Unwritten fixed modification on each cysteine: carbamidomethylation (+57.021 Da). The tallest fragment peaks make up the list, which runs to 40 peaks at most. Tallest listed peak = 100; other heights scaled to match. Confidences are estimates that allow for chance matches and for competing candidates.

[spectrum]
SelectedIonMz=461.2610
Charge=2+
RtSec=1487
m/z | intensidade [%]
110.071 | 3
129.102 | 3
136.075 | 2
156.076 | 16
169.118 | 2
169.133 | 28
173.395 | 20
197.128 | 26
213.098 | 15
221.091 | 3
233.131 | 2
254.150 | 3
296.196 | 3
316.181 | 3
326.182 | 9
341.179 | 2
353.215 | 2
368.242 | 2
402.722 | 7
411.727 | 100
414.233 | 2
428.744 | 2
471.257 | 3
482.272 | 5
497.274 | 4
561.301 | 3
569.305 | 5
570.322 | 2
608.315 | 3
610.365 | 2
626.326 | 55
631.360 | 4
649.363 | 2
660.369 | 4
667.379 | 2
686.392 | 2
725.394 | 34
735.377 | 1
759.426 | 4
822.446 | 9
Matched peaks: y1 +H 156.08, y2 +G 213.10, y3 +L 326.18, y5 +GV 482.27, y6 +S 569.31, y7 +G 626.33, y8 +V 725.39, y9 +P 822.45, y9^2 411.73, b2 +VP 197.13, b3 +V 296.20, b4 +G 353.22, b6 +SG 497.27, y7-18 608.32, y9-18^2 402.72, a2 169.13, int. PVG 254.15, int. PVGS 341.18, imm. H 110.07
Proposed sequence: VPVGSGVLGH (99%)
Mods: none
Monoisotopic mass: 920.5080 Da
Error: -0.6 ppm
Backbone bonds with an ion: 9 of 9
Source protein: ATP synthase subunit beta (atpD1, A0A0D8FYN2)
Residues the ladder does not order: none

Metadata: In terms of species, the sample is from Ferrimicrobium acidiphilum DSM 19497. Sample details: run type: fraction series; strain: DSM 19497; material: cells; fraction: basic reverse phase fraction 08. The proteins had been digested by trypsin. Acquired on Orbitrap Fusion with HCD.